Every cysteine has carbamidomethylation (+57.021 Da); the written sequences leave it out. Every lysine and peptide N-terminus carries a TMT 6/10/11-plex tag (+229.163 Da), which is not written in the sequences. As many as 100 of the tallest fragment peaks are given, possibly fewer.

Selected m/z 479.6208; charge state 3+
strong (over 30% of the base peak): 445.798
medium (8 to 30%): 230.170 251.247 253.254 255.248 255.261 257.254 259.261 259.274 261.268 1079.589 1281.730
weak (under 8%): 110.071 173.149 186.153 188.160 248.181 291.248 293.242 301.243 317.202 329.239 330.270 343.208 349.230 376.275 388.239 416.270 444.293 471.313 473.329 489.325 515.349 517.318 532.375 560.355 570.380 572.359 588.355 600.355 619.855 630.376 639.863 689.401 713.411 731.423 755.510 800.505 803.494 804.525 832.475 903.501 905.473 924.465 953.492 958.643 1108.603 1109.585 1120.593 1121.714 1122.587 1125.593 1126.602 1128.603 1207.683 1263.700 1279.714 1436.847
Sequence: VSTATTDRK
How sure: 0.90
Modifications: only the fixed ones
Theoretical neutral mass: 1435.8400 Da
Mass error: +0.4 ppm
Explained intensity: 19%
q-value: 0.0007
Organism: Mytilus galloprovincialis
Neutral mass: 1435.841 Da
Order not fixed by the main ion series: T6-D7
Identified fragments: 230.170 [cleaved tag], 301.243 [a1], 329.239 [b1], 376.275 [y1], 416.270 [b2], 489.325 [a3], 515.349 [y2-NH3], 517.318 [b3], 532.375 [y2], 560.355 [a4], 588.355 [b4], 630.376 [y3-NH3], 689.401 [b5], 731.423 [y4-NH3], 832.475 [y5-NH3], 903.501 [y6-NH3], 905.473 [b7], 1108.603 [y8], 1436.847 [prec]

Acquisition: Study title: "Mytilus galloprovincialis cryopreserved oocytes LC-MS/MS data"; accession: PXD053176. The sample comes from Mytilus galloprovincialis. Conditions of this sample: material: oocytes; multiplexed conditions: seawater control, DMSO 1.5 M, ethylene glycol 1.5 M, each cryoprotectant with flash freezing or monitored slow freezing; fraction: 5. enzyme=trypsin. The spectra were recorded on LTQ Orbitrap Elite.